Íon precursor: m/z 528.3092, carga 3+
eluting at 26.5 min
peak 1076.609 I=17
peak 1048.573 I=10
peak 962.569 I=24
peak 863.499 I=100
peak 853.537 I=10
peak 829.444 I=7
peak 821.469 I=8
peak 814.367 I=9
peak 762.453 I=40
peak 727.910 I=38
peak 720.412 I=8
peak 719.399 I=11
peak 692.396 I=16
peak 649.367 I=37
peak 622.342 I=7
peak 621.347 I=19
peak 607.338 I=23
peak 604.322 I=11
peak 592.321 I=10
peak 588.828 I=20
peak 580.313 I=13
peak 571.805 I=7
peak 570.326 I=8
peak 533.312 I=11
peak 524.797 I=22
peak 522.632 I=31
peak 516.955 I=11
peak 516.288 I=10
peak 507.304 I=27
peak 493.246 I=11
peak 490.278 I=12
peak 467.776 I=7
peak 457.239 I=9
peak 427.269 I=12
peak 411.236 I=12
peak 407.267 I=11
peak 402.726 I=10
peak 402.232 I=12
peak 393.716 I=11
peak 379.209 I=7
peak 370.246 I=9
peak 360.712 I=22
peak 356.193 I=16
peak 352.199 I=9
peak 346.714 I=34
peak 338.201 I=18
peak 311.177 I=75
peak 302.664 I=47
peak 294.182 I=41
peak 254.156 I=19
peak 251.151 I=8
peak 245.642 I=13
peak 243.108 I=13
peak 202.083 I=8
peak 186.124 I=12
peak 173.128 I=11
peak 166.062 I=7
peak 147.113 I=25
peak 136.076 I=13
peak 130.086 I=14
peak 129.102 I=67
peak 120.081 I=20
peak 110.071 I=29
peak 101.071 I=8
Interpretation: KAGIHNVTLNQIFK
Confidence in the match: 99%
Modifications: none
Calculated monoisotopic mass: 1581.8991 Da
Bond coverage: 12 of 13
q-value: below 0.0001
Protein: PKD/Chitinase domain-containing protein (Celly_2489, F0RI25)
Order not fixed by the main ion series: G3-I4
Fragment matches: 101.071: imm Q; 110.071: imm H; 120.081: b3-H2O^2+; 129.102: y1-H2O; 130.086: y1-NH3; 147.113: y1; 243.108: int NQ; 245.642: b5-NH3^2+; 251.151: int IH; 254.156: b5^2+; 294.182: y2; 302.664: b6-NH3^2+; 311.177: b6^2+; 352.199: b7-NH3^2+; 356.193: int LNQ; 360.712: b7^2+; 370.246: b4; 379.209: int AGIH; 402.232: b8-H2O^2+; 402.726: b8-NH3^2+; 407.267: y3; 411.236: b8^2+; 457.239: int TLNQ; 467.776: b9^2+; 490.278: b5-NH3; 507.304: b5; 516.288: b10-NH3^2+; 522.632: parent-NH3^3+; 524.797: b10^2+; 580.313: b11-NH3^2+; 588.828: b11^2+; 604.322: b6-NH3; 607.338: y10^2+; 621.347: b6; 649.367: y5; 692.396: y12^2+; 719.399: y13-NH3^2+; 720.412: b7; 727.910: y13^2+; 762.453: y6; 821.469: b8; 863.499: y7; 962.569: y8; 1076.609: y9

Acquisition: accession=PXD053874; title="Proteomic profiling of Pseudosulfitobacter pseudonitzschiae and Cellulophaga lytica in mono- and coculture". The study covers Cellulophaga lytica and Pseudosulfitobacter pseudonitzschiae. Conditions of this sample: material: cells from agar colonies; medium: RMAR agar (1.2% agar). Cleavage enzyme: trypsin. How were the spectra acquired? On Orbitrap Exploris 480, using HCD.